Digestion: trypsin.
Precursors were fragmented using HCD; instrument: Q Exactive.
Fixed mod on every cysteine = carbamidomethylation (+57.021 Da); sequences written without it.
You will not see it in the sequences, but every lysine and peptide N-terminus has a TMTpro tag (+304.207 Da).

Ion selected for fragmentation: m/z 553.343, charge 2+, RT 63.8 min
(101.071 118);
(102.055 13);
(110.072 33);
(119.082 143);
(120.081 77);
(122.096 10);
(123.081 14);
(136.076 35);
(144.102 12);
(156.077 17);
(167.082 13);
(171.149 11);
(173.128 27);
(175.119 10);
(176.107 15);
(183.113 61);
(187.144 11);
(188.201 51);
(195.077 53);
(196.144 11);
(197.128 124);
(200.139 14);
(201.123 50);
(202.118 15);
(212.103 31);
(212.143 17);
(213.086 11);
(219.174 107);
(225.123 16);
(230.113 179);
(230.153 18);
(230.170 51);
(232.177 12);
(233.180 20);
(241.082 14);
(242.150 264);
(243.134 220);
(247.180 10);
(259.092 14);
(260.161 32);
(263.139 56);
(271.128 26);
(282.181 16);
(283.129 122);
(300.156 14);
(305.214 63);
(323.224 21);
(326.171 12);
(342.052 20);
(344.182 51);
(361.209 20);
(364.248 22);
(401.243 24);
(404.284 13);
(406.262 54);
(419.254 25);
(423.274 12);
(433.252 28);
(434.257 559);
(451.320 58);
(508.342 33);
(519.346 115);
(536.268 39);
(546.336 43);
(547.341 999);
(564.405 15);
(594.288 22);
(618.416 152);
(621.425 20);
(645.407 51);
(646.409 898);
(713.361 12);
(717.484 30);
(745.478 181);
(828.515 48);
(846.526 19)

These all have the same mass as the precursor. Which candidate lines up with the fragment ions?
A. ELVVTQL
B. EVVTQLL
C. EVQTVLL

Answer: A
b and y ions matched in the spectrum: 7 for A, 1 for B and 1 for C.

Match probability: 0.90
Identified fragments: 547.34: b2; 646.41: b3; 434.26: b1; 242.15: y2-H2O; 243.13: y2-NH3; 745.48: b4; 230.11: internal TQ; 618.42: a3; 101.07: imm(Q); 519.35: a2; 305.21: whole tag; 183.11: internal VT-H2O; 406.26: a1; 344.18: y3-NH3; 201.12: internal VT; 828.52: b5-H2O; 260.16: y2; 212.10: internal TQ-H2O; 717.48: a4; 173.13: internal VT-CO; 361.21: y3; 846.53: b5; 202.12: internal TQ-CO; 102.06: imm(E)